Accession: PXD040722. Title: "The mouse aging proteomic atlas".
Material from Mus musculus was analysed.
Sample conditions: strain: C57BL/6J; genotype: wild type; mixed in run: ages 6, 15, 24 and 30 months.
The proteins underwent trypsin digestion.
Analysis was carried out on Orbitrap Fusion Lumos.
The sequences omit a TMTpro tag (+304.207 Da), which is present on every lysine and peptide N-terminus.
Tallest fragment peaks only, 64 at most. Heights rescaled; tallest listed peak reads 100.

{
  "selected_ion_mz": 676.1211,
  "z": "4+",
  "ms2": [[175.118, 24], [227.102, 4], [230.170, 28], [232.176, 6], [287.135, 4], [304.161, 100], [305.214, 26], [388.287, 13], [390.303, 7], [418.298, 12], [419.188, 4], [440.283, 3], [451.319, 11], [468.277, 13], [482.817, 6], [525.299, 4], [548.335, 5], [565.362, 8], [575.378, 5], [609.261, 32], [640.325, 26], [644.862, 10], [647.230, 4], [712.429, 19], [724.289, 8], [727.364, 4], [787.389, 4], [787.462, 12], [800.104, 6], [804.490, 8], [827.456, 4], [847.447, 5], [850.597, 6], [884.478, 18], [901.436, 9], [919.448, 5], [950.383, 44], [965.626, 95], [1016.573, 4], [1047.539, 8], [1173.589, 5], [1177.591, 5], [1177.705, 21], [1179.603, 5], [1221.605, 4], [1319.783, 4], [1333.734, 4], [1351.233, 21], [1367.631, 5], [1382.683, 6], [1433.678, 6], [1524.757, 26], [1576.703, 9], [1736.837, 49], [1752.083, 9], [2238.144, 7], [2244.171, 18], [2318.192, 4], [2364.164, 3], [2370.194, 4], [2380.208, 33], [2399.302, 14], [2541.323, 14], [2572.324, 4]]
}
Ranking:
1. IKDPDAAKPEDW(+3.99)DER	90%
Mods: oxidation to kynurenine on W12; Chemical formula: C100[13C]21H192N24[15N]6O38; Calculated monoisotopic mass: 2700.4540 Da; Error: +0.5 ppm; Matched intensity: 60%; Species: Mus musculus; Observed mass: 2700.455 Da
Annotated peaks:
175.118 y1
227.102 internal PE
287.135 y2-17
304.161 y2
305.214 intact tag
390.303 a1
418.298 b1
419.188 y3
548.335 internal KD
609.261 y4
647.230 internal PEDW(+3.99)D
724.289 y5
727.364 y9^2
787.462 internal PDAAK
800.104 b13^3
850.597 b2
950.383 y7
965.626 b3
1177.705 b5
1319.783 b7
1351.233 parent^2
1382.683 y8
1524.757 y10
1736.837 y12
1752.083 b8